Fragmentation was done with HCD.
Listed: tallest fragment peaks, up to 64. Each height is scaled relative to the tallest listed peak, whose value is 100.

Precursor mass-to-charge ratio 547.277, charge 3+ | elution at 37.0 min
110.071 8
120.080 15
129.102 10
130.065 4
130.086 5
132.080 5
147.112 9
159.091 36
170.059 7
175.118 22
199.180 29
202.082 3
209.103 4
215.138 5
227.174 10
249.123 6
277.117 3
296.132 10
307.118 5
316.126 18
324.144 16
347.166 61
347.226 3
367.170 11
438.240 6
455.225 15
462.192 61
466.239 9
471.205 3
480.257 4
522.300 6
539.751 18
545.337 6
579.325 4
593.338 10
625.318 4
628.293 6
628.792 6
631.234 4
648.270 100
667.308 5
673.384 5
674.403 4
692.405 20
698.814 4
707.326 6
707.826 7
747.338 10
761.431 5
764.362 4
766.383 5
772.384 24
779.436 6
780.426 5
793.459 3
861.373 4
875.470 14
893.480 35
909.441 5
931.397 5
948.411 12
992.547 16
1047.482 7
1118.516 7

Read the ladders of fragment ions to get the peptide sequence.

The precursor, m/z 547.277 with charge state 3+, has neutral mass 1638.809 Da.

y ions, from the C-terminus, starting at water plus a proton (19.018):
y1 175.118: +156.100 = R
y3 347.166: +172.048 = a gap that could be D + G
y4 462.192: +115.026 = D
y5 648.270: +186.078 = W
y6 747.338: +99.068 = V
y7 861.373: +114.035 = N
y8 948.411: +87.038 = S
y9 1047.482: +99.071 = V
y10 1118.516: +71.034 = A
From the last y ion to the whole peptide (MH+): 521.30 = a gap, not read here

Take a proton (1.007) as the start and read the b series from the N-terminus:
b2 227.174: +226.167 = tentatively L/I + L/I
b 522.300: +295.126 = a gap, not read here
b 593.338: +71.038 = A
b 692.405: +99.067 = V
b 779.436: +87.031 = S
b 893.480: +114.044 = N
b 992.547: +99.067 = V

Combined: (226.167 Da)(295.126 Da)AVSNVWD(172.048 Da)R. These steps give only the mass of each gap.

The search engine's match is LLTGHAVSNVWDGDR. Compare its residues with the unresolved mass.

LL accounts for the 226.167 gap (calc. 226.168).
TGH accounts for the 295.126 gap (calc. 295.128).
GD accounts for the 172.048 gap (calc. 172.048).
The peptide's calculated mass is 1638.811 Da.

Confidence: confident, 99%
Peak labels:
* 110.071 = immonium H
* 159.091 = immonium W
* 175.118 = y1
* 199.180 = a2
* 202.082 = internal SN
* 209.103 = internal HA
* 215.138 = internal LT
* 227.174 = b2
* 296.132 = internal TGH
* 316.126 = y5-NH3^2+
* 347.166 = y3
* 367.170 = internal TGHA
* 438.240 = b9-H2O^2+
* 462.192 = y4
* 522.300 = b5
* 593.338 = b6
* 628.293 = y11^2+
* 628.792 = y11^2+ isotope
* 648.270 = y5
* 692.405 = b7
* 698.814 = y13-NH3^2+
* 707.326 = y13^2+
* 707.826 = y13^2+ isotope
* 747.338 = y6
* 761.431 = b8-H2O
* 779.436 = b8
* 861.373 = y7
* 875.470 = b9-H2O
* 893.480 = b9
* 948.411 = y8
* 992.547 = b10
* 1047.482 = y9
* 1118.516 = y10